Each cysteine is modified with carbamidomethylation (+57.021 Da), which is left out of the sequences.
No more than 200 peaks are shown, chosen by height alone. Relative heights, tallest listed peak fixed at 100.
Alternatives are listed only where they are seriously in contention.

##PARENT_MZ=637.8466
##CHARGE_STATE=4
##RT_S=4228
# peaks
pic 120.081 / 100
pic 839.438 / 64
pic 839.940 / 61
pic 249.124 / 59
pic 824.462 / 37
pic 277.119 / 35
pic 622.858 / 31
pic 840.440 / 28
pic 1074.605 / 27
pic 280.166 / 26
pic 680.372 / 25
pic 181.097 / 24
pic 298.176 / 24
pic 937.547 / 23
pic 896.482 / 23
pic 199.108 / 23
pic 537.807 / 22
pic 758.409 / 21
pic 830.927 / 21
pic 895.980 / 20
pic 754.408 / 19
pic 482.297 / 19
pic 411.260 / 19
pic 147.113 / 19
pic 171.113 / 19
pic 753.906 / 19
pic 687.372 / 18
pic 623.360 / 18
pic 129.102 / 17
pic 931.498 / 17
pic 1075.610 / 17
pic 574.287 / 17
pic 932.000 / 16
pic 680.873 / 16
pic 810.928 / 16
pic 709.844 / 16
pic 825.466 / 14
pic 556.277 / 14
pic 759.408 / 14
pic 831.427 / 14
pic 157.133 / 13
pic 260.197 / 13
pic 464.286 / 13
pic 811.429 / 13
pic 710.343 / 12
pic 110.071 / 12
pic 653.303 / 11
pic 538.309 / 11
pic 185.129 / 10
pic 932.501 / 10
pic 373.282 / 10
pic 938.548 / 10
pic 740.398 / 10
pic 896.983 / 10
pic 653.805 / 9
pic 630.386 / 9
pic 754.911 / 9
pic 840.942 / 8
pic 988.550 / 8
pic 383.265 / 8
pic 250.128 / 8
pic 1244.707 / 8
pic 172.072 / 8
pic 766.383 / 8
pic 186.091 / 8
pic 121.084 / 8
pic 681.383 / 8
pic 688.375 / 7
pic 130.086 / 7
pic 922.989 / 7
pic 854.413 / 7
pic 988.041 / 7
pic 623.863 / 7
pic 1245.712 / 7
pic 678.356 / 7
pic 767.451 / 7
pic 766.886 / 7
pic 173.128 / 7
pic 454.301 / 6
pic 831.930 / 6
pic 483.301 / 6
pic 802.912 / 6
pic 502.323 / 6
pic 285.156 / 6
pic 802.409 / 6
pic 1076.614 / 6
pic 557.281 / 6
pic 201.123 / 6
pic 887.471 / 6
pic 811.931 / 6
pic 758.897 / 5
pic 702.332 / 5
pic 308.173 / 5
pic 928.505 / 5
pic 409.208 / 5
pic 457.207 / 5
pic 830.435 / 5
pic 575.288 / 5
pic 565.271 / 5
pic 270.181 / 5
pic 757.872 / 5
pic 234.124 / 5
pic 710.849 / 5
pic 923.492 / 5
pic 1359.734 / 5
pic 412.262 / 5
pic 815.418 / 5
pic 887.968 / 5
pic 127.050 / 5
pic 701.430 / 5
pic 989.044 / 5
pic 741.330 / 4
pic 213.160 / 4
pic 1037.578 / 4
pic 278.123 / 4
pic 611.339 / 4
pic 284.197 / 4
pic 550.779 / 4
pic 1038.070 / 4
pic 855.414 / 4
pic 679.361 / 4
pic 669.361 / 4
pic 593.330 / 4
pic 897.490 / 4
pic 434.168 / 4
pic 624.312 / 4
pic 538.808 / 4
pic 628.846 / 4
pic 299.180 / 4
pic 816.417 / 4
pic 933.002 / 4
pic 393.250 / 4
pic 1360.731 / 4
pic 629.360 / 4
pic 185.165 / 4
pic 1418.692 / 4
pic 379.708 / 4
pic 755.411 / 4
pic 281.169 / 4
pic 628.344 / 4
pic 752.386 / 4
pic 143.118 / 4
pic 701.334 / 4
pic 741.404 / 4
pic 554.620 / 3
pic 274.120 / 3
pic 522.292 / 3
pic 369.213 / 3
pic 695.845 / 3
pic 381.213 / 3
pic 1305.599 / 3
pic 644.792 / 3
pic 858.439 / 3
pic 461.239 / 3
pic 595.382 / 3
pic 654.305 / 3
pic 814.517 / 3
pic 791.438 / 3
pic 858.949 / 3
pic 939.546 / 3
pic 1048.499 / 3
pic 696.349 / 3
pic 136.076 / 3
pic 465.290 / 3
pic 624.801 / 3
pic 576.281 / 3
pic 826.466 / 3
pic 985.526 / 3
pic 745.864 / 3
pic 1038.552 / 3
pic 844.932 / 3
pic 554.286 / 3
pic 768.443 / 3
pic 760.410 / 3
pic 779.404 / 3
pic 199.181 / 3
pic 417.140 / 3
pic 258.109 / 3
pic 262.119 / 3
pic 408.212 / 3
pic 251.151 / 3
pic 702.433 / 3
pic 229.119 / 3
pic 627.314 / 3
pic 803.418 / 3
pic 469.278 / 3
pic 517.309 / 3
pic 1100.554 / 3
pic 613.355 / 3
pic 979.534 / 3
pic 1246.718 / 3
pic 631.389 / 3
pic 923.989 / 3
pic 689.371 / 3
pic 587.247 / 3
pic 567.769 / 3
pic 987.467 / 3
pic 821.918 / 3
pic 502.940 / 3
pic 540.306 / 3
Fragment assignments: 147.113 = y1 +K; 260.197 = y2 +L; 373.282 = y3 +L; 502.323 = y4 +E; 630.386 = y5 +Q; 824.462 = y7 +GH; 937.547 = y8 +L; 469.278 = y8²⁺; 1074.605 = y9 +H; 537.807 = y9²⁺; 1244.707 = y11 +GI; 622.858 = y11²⁺; 1359.734 = y12 +D; 680.372 = y12²⁺; 753.906 = y13²⁺ +F; 502.940 = y13³⁺; 810.928 = y14²⁺ +N; 839.438 = y15²⁺ +G; 895.980 = y16²⁺ +L; 931.498 = y17²⁺ +A; 988.041 = y18²⁺ +L; 1037.578 = y19²⁺ +V; 277.119 = b2 +FE; 574.287 = b5 +PTV; 687.372 = b6 +L; 758.409 = b7 +A; 928.505 = b9 +LG; 129.102 = y1-H2O; 130.086 = y1-NH3; 613.355 = y5-NH3; 802.409 = y14-NH3²⁺; 830.435 = y15-H2O²⁺; 830.927 = y15-NH3²⁺; 887.471 = y16-NH3²⁺; 922.989 = y17-NH3²⁺; 979.534 = y18-NH3²⁺; 457.207 = b4-H2O; 556.277 = b5-H2O; 669.361 = b6-H2O; 740.398 = b7-H2O; 249.124 = a2; 143.118 = int LG-CO; 157.133 = int LA-CO; 171.113 = int LG; 172.072 = int GN; 173.128 = int TV-CO; 181.097 = int PT-H2O; 185.129 = int LA; 185.165 = int VL-CO; 199.108 = int PT; 201.123 = int TV; 213.160 = int VL; 234.124 = int NF-CO; 251.151 = int IH; 258.109 = int QE; 262.119 = int NF; 280.166 = int PTV-H2O; 284.197 = int VLA; 285.156 = int LGN; 298.176 = int PTV; 308.173 = int GIH; 411.260 = int PTVL; 434.168 = int GNFD; 482.297 = int PTVLA; 595.382 = int PTVLAL; 110.071 = Imm-H; 120.081 = Imm-F; 121.084 = Imm-F iso1; 250.128 = a2 iso1; 278.123 = b2 iso1; 281.169 = int PTV-H2O iso1; 299.180 = int PTV iso1; 412.262 = int PTVL iso1; 483.301 = int PTVLA iso1; 538.309 = y9²⁺ iso1; 538.808 = y9²⁺ iso2; 557.281 = b5-H2O iso1; 575.288 = b5 iso1; 623.360 = y11²⁺ iso1; 623.863 = y11²⁺ iso2; 631.389 = y5 iso1; 680.873 = y12²⁺ iso1; 688.375 = b6 iso1; 741.404 = b7-H2O iso1; 754.408 = y13²⁺ iso1; 754.911 = y13²⁺ iso2; 755.411 = y13²⁺ iso3; 759.408 = b7 iso1; 760.410 = b7 iso2; 802.912 = y14-NH3²⁺ iso1; 803.418 = y14-NH3²⁺ iso2; 811.429 = y14²⁺ iso1; 811.931 = y14²⁺ iso2; 825.466 = y7 iso1; 826.466 = y7 iso2; 831.427 = y15-NH3²⁺ iso1; 831.930 = y15-NH3²⁺ iso2; 839.940 = y15²⁺ iso1; 840.440 = y15²⁺ iso2; 840.942 = y15²⁺ iso3; 887.968 = y16-NH3²⁺ iso1; 896.482 = y16²⁺ iso1; 896.983 = y16²⁺ iso2; 897.490 = y16²⁺ iso3; 923.492 = y17-NH3²⁺ iso1; 923.989 = y17-NH3²⁺ iso2; 932.000 = y17²⁺ iso1; 932.501 = y17²⁺ iso2; 933.002 = y17²⁺ iso3; 938.548 = y8 iso1; 939.546 = y8 iso2; 988.550 = y18²⁺ iso1; 989.044 = y18²⁺ iso2; 1038.070 = y19²⁺ iso1; 1075.610 = y9 iso1; 1076.614 = y9 iso2; 1245.712 = y11 iso1; 1246.718 = y11 iso2; 1360.731 = y12 iso1
Peptide matches: {"FEPTVLALGNFDGIHLGHQELLK": "very strong, 99%"}
Modified residues: none
Calculated monoisotopic mass: 2547.3486 Da
Error: +3.4 ppm
Intensity explained: 80%
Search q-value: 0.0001
Neutral mass: 2547.357 Da

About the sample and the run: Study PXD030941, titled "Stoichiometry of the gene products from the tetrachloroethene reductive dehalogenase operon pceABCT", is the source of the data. Species of origin: Dehalobacter restrictus. Digestion was done with trypsin. Instrument: Orbitrap Exploris 480 (fragmentation by HCD).